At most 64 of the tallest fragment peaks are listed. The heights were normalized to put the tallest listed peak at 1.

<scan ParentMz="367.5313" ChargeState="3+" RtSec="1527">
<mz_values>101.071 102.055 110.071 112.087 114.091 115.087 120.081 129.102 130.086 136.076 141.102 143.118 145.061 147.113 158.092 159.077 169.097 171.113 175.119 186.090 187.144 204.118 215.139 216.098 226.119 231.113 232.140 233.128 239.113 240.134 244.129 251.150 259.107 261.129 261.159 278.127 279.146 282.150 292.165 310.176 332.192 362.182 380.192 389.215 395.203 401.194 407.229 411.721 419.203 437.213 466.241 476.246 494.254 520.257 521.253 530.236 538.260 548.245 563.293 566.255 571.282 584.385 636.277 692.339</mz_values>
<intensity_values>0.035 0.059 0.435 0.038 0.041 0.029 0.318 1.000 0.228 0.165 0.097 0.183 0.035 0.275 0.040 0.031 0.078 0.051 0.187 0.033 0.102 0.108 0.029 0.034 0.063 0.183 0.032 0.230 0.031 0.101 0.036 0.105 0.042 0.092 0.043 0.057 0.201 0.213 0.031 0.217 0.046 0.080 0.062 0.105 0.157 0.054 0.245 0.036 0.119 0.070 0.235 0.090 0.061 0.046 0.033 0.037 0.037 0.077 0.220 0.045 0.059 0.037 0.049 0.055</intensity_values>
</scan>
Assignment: IHTGERPYK
Reliability: weak, 45%
Also possible: LHKGEEPYK (weak, 40%)
Different peptides fit this precursor.
Neutral mass: 1099.572 Da
Annotation (first sequence): 147.113 = y1, 310.176 = y2, 407.229 = y3, 204.118 = y3++, 494.254 = y8++, 251.150 = b2, 538.260 = b5, 129.102 = y1-H2O, 130.086 = y1-NH3, 292.165 = y2-H2O, 389.215 = y3-H2O, 102.055 = Imm-E, 110.071 = Imm-H, 112.087 = Imm-R-NH3, 136.076 = Imm-Y

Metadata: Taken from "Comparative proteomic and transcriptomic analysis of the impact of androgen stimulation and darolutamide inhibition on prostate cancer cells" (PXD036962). Organism of origin: Homo sapiens. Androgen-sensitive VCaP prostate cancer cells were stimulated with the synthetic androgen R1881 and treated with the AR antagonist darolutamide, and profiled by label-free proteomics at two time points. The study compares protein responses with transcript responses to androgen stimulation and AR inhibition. Recorded for this sample: strain: VCaP; material: prostate cancer cell line. Digested with trypsin. Which instrument and fragmentation? Q Exactive Plus and HCD.